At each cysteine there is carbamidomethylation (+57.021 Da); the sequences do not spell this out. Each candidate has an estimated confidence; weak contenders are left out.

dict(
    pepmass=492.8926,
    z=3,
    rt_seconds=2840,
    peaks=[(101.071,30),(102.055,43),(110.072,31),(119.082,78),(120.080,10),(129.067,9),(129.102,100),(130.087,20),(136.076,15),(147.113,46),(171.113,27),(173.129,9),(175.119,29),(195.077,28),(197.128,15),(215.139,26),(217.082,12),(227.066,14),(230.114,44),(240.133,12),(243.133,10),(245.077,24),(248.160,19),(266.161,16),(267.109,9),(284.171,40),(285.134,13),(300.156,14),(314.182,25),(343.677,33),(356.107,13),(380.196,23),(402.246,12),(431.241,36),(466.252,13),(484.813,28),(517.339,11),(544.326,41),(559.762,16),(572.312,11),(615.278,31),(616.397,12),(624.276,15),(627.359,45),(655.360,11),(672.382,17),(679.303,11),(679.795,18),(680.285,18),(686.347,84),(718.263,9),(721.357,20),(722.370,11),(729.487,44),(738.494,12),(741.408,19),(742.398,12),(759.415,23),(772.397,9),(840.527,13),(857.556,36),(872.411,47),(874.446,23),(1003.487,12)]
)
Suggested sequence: TQEDEDSQLFHK
How sure: 0.99
Elemental formula: C62H93N17O25; Theoretical neutral mass: 1475.6529 Da; Precursor mass error: +2.1 ppm; Intensity explained: 43%; Bond coverage: 10 of 11
Fragment annotation: 101.071: Imm-Q; 102.055: Imm-E; 110.072: Imm-H; 120.080: Imm-F; 129.102: y1-H2O; 130.087: y1-NH3; 147.113: y1; 230.114: b2; 266.161: y2-H2O; 284.171: y2; 431.241: y3; 544.326: y4; 559.762: y9(2+); 615.278: y10-H2O(2+); 624.276: y10(2+); 655.360: y5-NH3; 672.382: y5; 679.303: y11-H2O(2+); 679.795: y11-NH3(2+); 718.263: b6; 741.408: y6-H2O; 742.398: y6-NH3; 759.415: y6; 874.446: y7; 1003.487: y8

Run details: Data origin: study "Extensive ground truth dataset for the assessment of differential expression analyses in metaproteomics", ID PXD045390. The protease here was trypsin. Data were collected with HCD fragmentation on Orbitrap Exploris 480.